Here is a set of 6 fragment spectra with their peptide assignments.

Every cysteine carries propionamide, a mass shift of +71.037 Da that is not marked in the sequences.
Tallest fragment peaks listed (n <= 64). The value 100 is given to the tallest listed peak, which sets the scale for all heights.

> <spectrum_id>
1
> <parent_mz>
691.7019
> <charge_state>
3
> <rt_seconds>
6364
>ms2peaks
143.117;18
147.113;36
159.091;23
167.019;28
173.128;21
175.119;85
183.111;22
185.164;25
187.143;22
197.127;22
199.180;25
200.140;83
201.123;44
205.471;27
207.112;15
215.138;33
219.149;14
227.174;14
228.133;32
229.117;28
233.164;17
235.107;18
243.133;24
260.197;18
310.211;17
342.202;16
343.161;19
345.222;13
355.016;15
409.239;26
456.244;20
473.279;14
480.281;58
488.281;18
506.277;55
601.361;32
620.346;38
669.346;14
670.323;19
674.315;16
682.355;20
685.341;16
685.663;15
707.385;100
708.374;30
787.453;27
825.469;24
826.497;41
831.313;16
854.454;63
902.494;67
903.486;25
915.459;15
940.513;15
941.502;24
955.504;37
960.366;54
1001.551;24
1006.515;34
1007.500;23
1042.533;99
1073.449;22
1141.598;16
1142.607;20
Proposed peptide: NIDLLESFVSTFSFQGLR (fairly high, 90%)
Cleavages seen: 12 of 17; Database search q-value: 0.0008; From protein: Golgi-specific brefeldin A-resistance guanine nucleotide exchange factor 1 (GBF1, Q92538); Residues the ladder does not order: N1-I2, L5-F8, G16-L17
Fragment assignments: {"175.119": "y(1)", "200.140": "a(2)", "228.133": "b(2)", "342.202": "internal IDL", "343.161": "b(3)", "345.222": "y(3)", "456.244": "b(4)", "473.279": "y(4)", "620.346": "y(5)", "707.385": "y(6)", "854.454": "y(7)", "915.459": "b(8)-NH3", "955.504": "y(8)", "1042.533": "y(9)", "1141.598": "y(10)", "1142.607": "y(10) M+1"}

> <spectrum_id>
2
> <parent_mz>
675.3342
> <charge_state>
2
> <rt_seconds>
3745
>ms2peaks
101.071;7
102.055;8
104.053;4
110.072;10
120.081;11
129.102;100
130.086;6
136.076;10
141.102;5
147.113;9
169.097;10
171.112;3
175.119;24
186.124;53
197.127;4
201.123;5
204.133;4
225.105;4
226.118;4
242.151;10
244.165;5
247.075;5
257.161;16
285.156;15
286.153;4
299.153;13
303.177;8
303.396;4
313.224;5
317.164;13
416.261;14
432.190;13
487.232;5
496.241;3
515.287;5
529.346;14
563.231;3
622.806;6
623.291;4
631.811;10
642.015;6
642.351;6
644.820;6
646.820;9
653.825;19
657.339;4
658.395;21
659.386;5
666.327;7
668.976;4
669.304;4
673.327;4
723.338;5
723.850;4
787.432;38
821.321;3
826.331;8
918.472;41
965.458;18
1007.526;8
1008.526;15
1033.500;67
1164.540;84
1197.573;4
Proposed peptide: GKMDMEEIIQR (high, 99%)
Cleavages seen: 10 of 10; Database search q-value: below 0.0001; From protein: Polyadenylate-binding protein-interacting protein 1 (PAIP1, Q9H074); Residues the ladder does not order: none
Fragment assignments: {"101.071": "Q immonium", "102.055": "E immonium", "104.053": "M immonium", "169.097": "b(2)-NH3", "175.119": "y(1)", "186.124": "b(2)", "242.151": "internal IQ", "247.075": "internal MD", "286.153": "y(2)-NH3", "299.153": "b(3)-H2O", "303.177": "y(2)", "317.164": "b(3)", "416.261": "y(3)", "432.190": "b(4)", "529.346": "y(4)", "563.231": "b(5)", "646.820": "y(10)(2+)", "658.395": "y(5)", "666.327": "parent-H2O(2+)", "787.432": "y(6)", "821.321": "b(7)", "918.472": "y(7)", "1033.500": "y(8)", "1164.540": "y(9)"}

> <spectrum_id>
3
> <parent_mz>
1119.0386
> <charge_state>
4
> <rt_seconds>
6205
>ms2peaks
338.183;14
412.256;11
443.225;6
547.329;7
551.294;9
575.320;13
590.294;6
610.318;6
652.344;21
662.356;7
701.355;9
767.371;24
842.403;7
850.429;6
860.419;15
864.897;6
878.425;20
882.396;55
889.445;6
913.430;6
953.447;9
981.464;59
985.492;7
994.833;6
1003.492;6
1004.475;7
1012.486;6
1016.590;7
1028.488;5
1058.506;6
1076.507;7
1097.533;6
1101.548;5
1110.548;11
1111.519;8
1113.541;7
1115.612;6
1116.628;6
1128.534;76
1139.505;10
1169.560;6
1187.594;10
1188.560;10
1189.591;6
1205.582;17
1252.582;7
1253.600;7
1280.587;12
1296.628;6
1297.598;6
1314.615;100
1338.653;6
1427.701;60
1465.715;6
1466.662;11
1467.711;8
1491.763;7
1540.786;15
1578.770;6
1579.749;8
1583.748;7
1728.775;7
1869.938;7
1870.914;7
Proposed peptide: GLQLYSSEPTEPYLSSQNYGELFSNQIIWFVDDTNVYR (fairly high, 90%)
Cleavages seen: 18 of 37; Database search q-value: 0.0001; From protein: Pre-mRNA-processing-splicing factor 8 (PRPF8, Q6P2Q9); Residues the ladder does not order: G1-L2, Q3-L4, S7-E8, P9-E11, P12-L14, S15-F23, S24-Q26, N35-V36, Y37-R38
Fragment assignments: {"338.183": "y(2)", "412.256": "b(4)", "443.225": "internal SNQI", "547.329": "a(5)", "551.294": "y(4)", "575.320": "b(5)", "652.344": "y(5)", "662.356": "b(6)", "701.355": "internal PTEPYL", "767.371": "y(6)", "850.429": "a(8)", "860.419": "b(8)-H2O", "878.425": "b(8)", "882.396": "y(7)", "981.464": "y(8)", "1058.506": "b(10)-H2O", "1076.507": "y(36)(4+)", "1111.519": "y(9)-NH3", "1128.534": "y(9)", "1205.582": "b(11)", "1297.598": "y(10)-NH3", "1314.615": "y(10)", "1427.701": "y(11)", "1540.786": "y(12)", "1578.770": "b(14)", "1869.938": "y(15)"}

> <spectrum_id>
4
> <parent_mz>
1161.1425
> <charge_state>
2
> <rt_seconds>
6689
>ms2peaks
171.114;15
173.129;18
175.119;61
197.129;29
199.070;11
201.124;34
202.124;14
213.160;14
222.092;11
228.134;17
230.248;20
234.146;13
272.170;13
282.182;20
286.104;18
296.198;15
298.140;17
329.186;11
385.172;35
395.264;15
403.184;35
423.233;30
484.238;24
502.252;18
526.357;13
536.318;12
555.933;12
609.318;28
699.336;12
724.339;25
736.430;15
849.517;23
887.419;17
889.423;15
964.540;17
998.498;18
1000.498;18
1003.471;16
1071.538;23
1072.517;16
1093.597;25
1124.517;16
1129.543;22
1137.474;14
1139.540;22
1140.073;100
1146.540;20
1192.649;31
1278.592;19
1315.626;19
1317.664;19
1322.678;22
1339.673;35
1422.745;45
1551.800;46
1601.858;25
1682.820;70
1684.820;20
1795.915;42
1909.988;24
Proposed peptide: VLSILLMETEVEDLSLIFTR (high, 99%)
Cleavages seen: 13 of 19; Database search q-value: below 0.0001; From protein: Nucleolar MIF4G domain-containing protein 1 (NOM1, Q5C9Z4); Residues the ladder does not order: V1-L2, S3-L5, T9-E10, S15-L16, F18-T19
Fragment assignments: {"175.119": "y(1)", "213.160": "b(2)", "282.182": "b(3)-H2O", "395.264": "b(4)-H2O", "423.233": "y(3)", "526.357": "b(5)", "536.318": "y(4)", "736.430": "y(6)", "849.517": "y(7)", "964.540": "y(8)", "1093.597": "y(9)", "1192.649": "y(10)", "1422.745": "y(12)", "1551.800": "y(13)", "1682.820": "y(14)", "1795.915": "y(15)"}

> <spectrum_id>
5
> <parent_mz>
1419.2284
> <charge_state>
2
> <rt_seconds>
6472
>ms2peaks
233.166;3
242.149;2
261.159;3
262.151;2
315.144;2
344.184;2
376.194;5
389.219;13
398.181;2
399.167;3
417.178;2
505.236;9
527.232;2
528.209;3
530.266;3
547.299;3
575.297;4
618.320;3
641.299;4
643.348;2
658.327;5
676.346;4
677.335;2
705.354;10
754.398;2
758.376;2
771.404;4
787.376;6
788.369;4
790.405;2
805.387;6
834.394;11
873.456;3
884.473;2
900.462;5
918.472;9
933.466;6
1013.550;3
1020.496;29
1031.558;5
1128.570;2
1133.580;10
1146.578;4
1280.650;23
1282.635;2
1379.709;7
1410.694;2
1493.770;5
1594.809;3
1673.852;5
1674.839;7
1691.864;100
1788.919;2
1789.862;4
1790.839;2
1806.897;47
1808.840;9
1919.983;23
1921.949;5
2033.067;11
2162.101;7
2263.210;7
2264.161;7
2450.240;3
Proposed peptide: FLQWTELLDPTNVFISVESIENSR (high, 99%)
Cleavages seen: 21 of 23; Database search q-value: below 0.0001; From protein: Sideroflexin-4 (SFXN4, Q6P4A7); Residues the ladder does not order: F1-L2, S23-R24
Fragment assignments: {"233.166": "a(2)", "242.149": "internal LQ", "261.159": "b(2)", "262.151": "y(2)", "315.144": "internal QW", "344.184": "internal TEL", "376.194": "y(3)", "389.219": "b(3)", "399.167": "internal WTE-H2O", "417.178": "internal WTE", "505.236": "y(4)", "547.299": "a(4)", "575.297": "b(4)", "618.320": "y(5)", "676.346": "b(5)", "705.354": "y(6)", "787.376": "b(6)-H2O", "788.369": "b(6)-NH3", "805.387": "b(6)", "834.394": "y(7)", "900.462": "b(7)-H2O", "918.472": "b(7)", "933.466": "y(8)", "1013.550": "b(8)-H2O", "1020.496": "y(9)", "1031.558": "b(8)", "1128.570": "b(9)-H2O", "1133.580": "y(10)", "1146.578": "b(9)", "1280.650": "y(11)", "1379.709": "y(12)", "1493.770": "y(13)", "1594.809": "y(14)", "1673.852": "y(15)-H2O", "1674.839": "y(15)-NH3", "1691.864": "y(15)", "1789.862": "y(16)-NH3", "1806.897": "y(16)", "1919.983": "y(17)", "2033.067": "y(18)", "2162.101": "y(19)"}

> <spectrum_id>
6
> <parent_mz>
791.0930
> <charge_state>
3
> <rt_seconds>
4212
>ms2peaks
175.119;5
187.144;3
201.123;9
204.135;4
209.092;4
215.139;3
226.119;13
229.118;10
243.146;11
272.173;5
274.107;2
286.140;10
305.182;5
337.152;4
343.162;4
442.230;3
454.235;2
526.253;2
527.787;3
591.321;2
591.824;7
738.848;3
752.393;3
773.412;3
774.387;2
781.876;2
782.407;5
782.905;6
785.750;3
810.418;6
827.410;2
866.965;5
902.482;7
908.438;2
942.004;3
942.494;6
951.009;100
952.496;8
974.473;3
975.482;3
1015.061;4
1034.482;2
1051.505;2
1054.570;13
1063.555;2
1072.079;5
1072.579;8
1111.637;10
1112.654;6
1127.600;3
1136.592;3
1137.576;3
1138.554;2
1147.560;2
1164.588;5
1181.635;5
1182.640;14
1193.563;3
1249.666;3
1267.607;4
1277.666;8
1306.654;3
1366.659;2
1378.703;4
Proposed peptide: VENKPALSSNEQLCFLVRPR (fairly high, 90%)
Cleavages seen: 9 of 19; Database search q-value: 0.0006; From protein: Vacuolar protein sorting-associated protein 33B (VPS33B, Q9H267); Residues the ladder does not order: S8-R18
Fragment assignments: {"175.119": "y(1)", "201.123": "a(2)", "229.118": "b(2)", "243.146": "internal NK", "272.173": "y(2)", "343.162": "b(3)", "454.235": "b(4)-NH3", "810.418": "y(13)(2+)", "866.965": "y(14)(2+)", "902.482": "y(15)(2+)", "942.004": "y(16)-H2O(2+)", "942.494": "y(16)-NH3(2+)", "951.009": "y(16)(2+)", "1015.061": "y(17)(2+)", "1072.079": "y(18)(2+)", "1072.579": "y(18)(2+) M+1", "1127.600": "y(19)-H2O(2+)", "1136.592": "y(19)(2+)"}

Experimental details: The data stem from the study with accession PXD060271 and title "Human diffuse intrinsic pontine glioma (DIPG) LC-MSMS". Source organism: Homo sapiens. Cleaved with trypsin. Acquisition details: instrument Q Exactive HF, fragmentation HCD.